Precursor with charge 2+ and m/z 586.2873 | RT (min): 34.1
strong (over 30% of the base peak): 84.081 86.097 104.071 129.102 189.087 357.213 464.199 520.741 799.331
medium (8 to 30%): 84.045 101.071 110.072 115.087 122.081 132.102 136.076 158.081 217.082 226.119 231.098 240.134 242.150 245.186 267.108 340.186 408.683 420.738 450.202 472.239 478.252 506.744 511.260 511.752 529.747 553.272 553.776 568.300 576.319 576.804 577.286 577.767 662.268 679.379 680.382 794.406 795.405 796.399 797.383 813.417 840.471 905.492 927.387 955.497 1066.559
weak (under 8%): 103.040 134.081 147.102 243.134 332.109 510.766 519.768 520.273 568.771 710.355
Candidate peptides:
  SEDSSRHQLL (99%)
Modifications: none
Molecular formula: C47H78N16O19
Bond coverage: 6 of 9
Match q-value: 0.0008
Species: Homo sapiens
Neutral mass: 1170.560 Da
Marked peaks: [(84.045, "imm(E-H2O)"), (86.097, "imm(L/I)"), (101.071, "imm(Q)"), (110.072, "imm(H)"), (132.102, "y1+"), (189.087, "a2+"), (217.082, "b2+"), (242.150, "QL internal"), (245.186, "y2+"), (332.109, "b3+"), (420.738, "y7++"), (464.199, "b8++"), (478.252, "y8++"), (520.741, "b9++"), (577.286, "precursor-H2O++"), (662.268, "b6+"), (799.331, "b7+"), (840.471, "y7+"), (927.387, "b8+"), (955.497, "y8+")]

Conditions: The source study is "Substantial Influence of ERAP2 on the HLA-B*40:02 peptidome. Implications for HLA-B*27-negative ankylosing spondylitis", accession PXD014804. Sampled organism(s): Homo sapiens. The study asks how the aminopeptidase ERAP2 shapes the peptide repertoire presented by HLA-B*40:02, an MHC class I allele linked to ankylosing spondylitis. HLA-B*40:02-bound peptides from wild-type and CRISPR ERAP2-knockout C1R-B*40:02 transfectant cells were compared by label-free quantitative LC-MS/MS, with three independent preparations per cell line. Sample conditions: strain: HMy2.C1R transfected with HLA-B*40:02; material: B lymphoblastoid cells; extract: HLA class I-bound peptides (W6/32 immunoaffinity, acid elution). Digestion: none; peptides measured without protease treatment. The instrument in this experiment was Q Exactive; ions were fragmented by HCD.